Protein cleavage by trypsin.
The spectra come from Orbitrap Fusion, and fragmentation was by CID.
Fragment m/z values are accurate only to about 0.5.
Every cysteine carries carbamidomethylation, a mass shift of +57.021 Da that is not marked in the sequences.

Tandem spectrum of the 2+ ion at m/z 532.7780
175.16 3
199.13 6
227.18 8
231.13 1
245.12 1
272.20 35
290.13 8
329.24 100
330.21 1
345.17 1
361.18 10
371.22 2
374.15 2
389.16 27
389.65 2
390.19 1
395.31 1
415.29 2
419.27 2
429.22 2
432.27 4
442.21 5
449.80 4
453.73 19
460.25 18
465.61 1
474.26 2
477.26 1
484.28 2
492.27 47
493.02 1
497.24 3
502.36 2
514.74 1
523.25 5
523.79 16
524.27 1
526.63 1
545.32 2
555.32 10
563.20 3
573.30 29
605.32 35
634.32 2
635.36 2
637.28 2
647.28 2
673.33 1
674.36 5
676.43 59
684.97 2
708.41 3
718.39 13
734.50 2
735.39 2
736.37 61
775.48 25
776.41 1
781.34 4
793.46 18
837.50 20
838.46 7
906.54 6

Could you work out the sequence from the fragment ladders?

Precursor m/z 532.7780, charge 2+, neutral mass 1063.541 Da.

y ions read from the C-terminal end; the starting point is water plus a proton (19.018):
y1 175.16: +156.14 = R
y2 272.20: +97.04 = P
y3 329.24: +57.04 = G
y4 492.27: +163.03 = Y
y5 605.32: +113.05 = L/I
y6 676.43: +71.11 = A
y7 775.48: +99.05 = V
y8 906.54: +131.06 = M
Intact peptide (MH+) less the final y ion: 158.01 = possibly A + S, or G + T (order not shown)

b series | from N-terminus | start H+ (1.007):
b ion 290.13: +289.12 = possibly C(+57.02) + E (order not shown)
b ion 389.16: +99.03 = V
b ion 460.25: +71.09 = A
b ion 573.30: +113.05 = L/I
b ion 736.37: +163.07 = Y
b ion 793.46: +57.09 = G
How far from the last b ion to MH+ minus water? 253.08 = possibly P + R (order not shown)

These steps get as far as {158.01}MVALYGPR, leaving the gaps open. Any L could be I.

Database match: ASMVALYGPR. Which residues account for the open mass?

- AS: calculated 158.069, observed 158.01
The peptide's calculated mass is 1063.548 Da.

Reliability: confident, 99%
Fragment ions: y1 at 175.16, y2 at 272.20, b3 at 290.13, y3 at 329.24, a4 at 361.18, b4-18 at 371.22, b4 at 389.16, a5 at 432.27, b5-18 at 442.21, y8^2+ at 453.73, b5 at 460.25, y4 at 492.27, y9^2+ at 497.24, parent-18^2+ at 523.79, a6 at 545.32, b6-18 at 555.32, b6 at 573.30, y5 at 605.32, y6 at 676.43, a7 at 708.41, b7-18 at 718.39, b7 at 736.37, y7 at 775.48, y7 13C at 776.41, b8 at 793.46, y8 at 906.54